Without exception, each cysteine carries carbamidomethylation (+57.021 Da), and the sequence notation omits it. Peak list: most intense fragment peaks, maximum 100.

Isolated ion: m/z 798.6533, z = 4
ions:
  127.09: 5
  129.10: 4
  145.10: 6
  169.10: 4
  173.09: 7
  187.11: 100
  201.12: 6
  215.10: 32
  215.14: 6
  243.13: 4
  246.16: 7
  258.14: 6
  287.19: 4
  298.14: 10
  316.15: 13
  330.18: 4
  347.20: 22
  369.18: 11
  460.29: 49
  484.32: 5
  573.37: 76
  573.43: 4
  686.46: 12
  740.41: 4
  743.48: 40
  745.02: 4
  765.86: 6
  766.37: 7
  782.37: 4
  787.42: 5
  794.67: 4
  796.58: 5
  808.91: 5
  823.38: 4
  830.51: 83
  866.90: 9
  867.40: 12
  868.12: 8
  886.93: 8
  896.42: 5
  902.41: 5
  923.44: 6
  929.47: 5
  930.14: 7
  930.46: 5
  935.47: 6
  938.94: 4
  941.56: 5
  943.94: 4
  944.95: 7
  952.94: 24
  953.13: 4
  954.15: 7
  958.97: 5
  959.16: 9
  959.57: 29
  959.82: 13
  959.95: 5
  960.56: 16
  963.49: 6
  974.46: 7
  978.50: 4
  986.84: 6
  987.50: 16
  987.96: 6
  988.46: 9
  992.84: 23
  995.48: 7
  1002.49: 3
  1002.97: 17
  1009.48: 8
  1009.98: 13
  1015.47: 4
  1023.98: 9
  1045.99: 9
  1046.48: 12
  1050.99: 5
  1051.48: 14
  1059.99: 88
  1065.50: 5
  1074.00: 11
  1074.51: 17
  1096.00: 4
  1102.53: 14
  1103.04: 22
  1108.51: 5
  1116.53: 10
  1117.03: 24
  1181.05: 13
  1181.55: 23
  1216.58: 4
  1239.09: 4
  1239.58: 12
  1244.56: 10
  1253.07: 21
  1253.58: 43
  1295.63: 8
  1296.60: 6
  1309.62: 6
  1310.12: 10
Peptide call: DVTASN[+0.9840]GCQFRVRPSSPSGNLESGIILTRA picked at isotope +1 - 0.85; other - 0.15
Intensity explained: 64%
Protein match: Ankyrin repeat domain-containing protein 17 isoform X1 (LOC113496677, A0A7E5VUF2)
Location: 1091-1120
Protein's organism: Trichoplusia ni
Identified fragments: internal TA-CO at 145.10 | internal TA at 173.09 | a2 at 187.11 | internal VT at 201.12 | b2 at 215.10 | internal LT at 215.14 | internal LE at 243.13 | y2 at 246.16 | internal SGI at 258.14 | y5^2 at 287.19 | b3-H2O at 298.14 | b3 at 316.15 | y3-NH3 at 330.18 | y3 at 347.20 | b4-H2O at 369.18 | y4 at 460.29 | internal ILTR at 484.32 | y5 at 573.37 | y6 at 686.46 | y7 at 743.48 | y8 at 830.51 | y24^3 at 868.12 | y26^3 at 935.47 | y27^3 at 959.16 | b18^2 at 974.46 | y28^3 at 992.84 | b19^2 at 1002.97 | b20-NH3^2 at 1051.48 | b20^2 at 1059.99 | b21^2 at 1116.53 | b21^2 M+1 at 1117.03 | b22^2 at 1181.05 | b22^2 M+1 at 1181.55 | b24-NH3^2 at 1244.56 | b24^2 at 1253.07 | b24^2 M+1 at 1253.58 | b25^2 at 1309.62 | b25^2 M+1 at 1310.12

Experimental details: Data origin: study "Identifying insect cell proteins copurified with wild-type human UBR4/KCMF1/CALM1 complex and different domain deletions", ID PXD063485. The sample is from Trichoplusia ni. Sample details: strain: High Five cells; material: purified recombinant human UBR4/KCMF1/CALM1 complex with copurified insect proteins; extract: HisTrap affinity and size-exclusion purification. Cleaved with Asp-N. These are HCD spectra acquired on Orbitrap Exploris 480.